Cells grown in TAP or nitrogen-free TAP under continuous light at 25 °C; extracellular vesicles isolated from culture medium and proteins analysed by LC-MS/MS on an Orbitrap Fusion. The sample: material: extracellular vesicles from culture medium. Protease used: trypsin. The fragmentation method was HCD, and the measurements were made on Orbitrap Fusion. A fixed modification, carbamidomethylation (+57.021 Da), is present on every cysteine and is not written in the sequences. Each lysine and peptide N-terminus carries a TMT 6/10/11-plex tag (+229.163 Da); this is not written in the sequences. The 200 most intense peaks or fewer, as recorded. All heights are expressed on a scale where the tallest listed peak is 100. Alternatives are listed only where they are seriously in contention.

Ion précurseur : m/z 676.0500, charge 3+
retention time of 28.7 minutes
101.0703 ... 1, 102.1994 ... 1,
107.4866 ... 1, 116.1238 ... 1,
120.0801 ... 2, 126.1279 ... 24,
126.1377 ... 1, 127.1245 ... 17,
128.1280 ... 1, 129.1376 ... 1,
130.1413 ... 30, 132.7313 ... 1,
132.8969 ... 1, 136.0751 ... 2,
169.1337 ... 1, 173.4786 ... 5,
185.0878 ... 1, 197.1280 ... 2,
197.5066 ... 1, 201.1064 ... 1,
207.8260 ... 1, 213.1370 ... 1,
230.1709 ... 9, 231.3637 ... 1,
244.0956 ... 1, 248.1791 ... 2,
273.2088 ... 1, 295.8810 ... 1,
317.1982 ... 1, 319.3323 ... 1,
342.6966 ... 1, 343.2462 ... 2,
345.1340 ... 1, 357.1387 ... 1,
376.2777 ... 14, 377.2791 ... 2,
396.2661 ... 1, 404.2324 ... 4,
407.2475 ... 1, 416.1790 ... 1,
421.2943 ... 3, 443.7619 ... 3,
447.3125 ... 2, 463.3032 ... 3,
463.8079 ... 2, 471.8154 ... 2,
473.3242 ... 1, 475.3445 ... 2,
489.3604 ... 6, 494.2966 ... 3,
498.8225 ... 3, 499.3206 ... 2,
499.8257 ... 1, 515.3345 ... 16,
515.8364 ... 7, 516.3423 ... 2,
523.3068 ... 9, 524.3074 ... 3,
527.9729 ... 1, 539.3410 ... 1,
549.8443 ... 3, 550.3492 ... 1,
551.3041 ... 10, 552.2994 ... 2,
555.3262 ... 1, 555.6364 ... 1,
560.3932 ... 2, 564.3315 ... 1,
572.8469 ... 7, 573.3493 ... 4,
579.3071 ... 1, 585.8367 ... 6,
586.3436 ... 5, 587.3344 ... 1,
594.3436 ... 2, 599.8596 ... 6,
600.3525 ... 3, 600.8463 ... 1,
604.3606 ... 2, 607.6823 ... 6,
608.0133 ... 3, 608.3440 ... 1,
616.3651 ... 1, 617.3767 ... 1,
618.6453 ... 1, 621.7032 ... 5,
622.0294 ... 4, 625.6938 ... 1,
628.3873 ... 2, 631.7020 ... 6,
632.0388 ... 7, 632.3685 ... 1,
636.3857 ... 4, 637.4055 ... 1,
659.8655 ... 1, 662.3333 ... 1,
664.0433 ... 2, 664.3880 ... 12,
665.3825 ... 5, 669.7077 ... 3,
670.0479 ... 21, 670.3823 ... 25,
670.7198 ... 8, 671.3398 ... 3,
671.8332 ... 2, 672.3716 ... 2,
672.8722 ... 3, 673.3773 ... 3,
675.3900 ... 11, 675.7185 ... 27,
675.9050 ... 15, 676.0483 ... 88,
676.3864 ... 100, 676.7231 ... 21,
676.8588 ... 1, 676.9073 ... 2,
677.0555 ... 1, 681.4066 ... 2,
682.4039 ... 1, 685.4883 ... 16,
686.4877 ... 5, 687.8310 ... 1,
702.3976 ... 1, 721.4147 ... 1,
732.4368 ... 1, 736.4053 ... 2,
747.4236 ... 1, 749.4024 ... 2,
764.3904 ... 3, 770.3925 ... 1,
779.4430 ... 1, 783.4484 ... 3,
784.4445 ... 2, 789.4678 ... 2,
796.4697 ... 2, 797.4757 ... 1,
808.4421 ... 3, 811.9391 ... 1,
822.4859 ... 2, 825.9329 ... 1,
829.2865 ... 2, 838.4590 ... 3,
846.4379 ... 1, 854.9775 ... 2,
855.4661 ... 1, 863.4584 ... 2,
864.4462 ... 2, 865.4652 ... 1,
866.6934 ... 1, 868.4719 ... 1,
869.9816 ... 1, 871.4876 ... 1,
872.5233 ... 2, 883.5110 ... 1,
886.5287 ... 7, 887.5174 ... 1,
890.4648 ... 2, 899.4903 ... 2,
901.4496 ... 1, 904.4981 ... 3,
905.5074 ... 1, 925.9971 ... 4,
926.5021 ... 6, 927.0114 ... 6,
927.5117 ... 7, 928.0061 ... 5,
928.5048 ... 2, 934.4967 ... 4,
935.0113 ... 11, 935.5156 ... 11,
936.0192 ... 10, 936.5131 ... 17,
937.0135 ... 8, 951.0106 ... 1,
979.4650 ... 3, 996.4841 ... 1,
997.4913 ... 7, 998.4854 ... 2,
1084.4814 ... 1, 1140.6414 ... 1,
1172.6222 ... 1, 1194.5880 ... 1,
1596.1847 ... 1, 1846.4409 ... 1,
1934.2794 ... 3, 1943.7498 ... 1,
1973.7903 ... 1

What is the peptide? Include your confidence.
SSFLW[+31.9898]DSTRPVLK
Certainty: probable

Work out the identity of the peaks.
376.28: y1 +K, 489.36: y2 +L, 685.49: y4 +PV, 343.25: y4^2, 421.29: y5^2 +R, 471.82: y6^2 +T, 515.33: y7^2 +S, 572.85: y8^2 +D, 855.47: y12^2, 317.20: b1 +S, 404.23: b2 +S, 551.30: b3 +F, 664.39: b4 +L, 997.49: b6 +W[+31.9898]D, 671.34: b9^2 +STR, 825.93: b12^2 +PVL, 463.30: y6-NH3^2, 564.33: y8-NH3^2, 672.87: y9-H2O^2, 673.38: y9-NH3^2, 864.45: b5-H2O, 979.47: b6-H2O, 662.33: b9-H2O^2, 523.31: a3, 670.05: parent-H2O^3, 676.05: parent^3, 169.13: internal-PV-CO, 197.13: internal-PV, 120.08: imm. F, 230.17: whole tag, 126.13: reporter ion, 127.12: reporter ion, 128.13: reporter ion, 129.14: reporter ion, 130.14: reporter ion, 377.28: y1 isotope, 463.81: y6-NH3^2 isotope, 515.84: y7^2 isotope, 516.34: y7^2 2nd isotope, 524.31: a3 isotope, 573.35: y8^2 isotope, 670.38: parent-H2O^3 isotope, 670.72: parent-H2O^3 2nd isotope, 676.39: parent^3 isotope, 676.72: parent^3 2nd isotope, 677.06: parent^3 3rd isotope, 686.49: y4 isotope

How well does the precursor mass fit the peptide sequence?
Taking 676.0506 as the calculated m/z, the error equals -0.9 ppm.

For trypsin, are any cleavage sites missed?
None.